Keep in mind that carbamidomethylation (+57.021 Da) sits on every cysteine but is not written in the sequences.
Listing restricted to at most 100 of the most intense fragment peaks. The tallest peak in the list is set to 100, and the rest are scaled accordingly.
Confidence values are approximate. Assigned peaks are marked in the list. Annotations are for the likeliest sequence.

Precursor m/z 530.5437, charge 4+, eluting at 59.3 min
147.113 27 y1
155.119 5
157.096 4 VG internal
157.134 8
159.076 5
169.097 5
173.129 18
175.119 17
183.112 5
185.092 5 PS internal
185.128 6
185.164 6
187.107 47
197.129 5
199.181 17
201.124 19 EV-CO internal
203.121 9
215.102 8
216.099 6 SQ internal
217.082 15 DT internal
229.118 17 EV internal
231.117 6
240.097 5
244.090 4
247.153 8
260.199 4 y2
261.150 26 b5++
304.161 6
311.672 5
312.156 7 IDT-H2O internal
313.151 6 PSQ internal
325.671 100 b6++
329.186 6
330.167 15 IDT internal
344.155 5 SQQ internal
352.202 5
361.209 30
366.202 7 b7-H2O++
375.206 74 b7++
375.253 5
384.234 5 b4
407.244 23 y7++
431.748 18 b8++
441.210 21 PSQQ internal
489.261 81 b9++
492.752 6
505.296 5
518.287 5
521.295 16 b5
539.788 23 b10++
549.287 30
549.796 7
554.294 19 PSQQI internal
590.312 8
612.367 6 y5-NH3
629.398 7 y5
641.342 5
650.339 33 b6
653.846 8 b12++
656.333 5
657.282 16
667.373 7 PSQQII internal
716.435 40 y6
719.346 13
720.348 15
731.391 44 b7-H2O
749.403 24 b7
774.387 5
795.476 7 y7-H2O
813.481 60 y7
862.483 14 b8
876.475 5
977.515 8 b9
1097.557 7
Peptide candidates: {"RAVGHEVIDTLDPSQQIIK": 0.99}
PTMs: none | Calculated mass: 2118.1433 Da | Precursor error: +1.1 ppm | Intensity explained: 68% | Backbone bonds with an ion: 12 of 18 | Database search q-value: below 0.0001 | Species: Streptococcus mutans | Observed mass: 2118.146 Da | Stretches of unproven order: R1-G4, L11-D12, Q15-I17

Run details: The sample originates from Streptococcus mutans serotype C. The sample: material: cytoplasmic membrane; medium: Terleckyj defined medium; genotype: srtA deletion. Digest: trypsin. Spectrometer: Q Exactive HF.